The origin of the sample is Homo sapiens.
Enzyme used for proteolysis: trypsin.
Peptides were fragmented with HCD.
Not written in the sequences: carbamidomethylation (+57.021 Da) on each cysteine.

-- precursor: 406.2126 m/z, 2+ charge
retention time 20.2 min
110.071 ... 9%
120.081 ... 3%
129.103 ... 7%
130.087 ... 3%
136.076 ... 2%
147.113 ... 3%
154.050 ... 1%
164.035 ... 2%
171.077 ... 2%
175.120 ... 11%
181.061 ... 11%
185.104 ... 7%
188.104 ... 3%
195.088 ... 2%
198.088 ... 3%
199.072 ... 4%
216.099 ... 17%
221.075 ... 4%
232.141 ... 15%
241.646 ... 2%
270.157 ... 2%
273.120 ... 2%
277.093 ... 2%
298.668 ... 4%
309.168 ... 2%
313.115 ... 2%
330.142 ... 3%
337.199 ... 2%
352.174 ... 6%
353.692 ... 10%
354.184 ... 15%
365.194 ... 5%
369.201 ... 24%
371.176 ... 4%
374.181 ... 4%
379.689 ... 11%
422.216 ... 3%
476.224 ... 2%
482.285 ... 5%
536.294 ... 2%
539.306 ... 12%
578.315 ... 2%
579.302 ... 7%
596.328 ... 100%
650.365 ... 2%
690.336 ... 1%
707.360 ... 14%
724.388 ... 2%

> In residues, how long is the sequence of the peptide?
It contains 8 residues.

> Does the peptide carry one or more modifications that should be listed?
Yes, it carries carbamylation on the N-terminus.

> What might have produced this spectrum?
  [+43.0058]-TAGGLHGR [near certain]

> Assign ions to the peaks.
110.071 = imm. H, 175.120 = y1, 188.104 = a2, 195.088 = int HG, 198.088 = b2-H2O, 216.099 = b2, 232.141 = y2, 241.646 = y4++, 270.157 = y5++, 273.120 = b3, 298.668 = y6++, 330.142 = b4, 352.174 = y3-NH3, 365.194 = int GGLH, 369.201 = y3, 482.285 = y4, 539.306 = y5, 579.302 = y6-NH3, 596.328 = y6

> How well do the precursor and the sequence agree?
The theoretical value, m/z 406.2121, yields a relative error of +1.2 ppm.

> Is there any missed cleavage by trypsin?
No missed sites.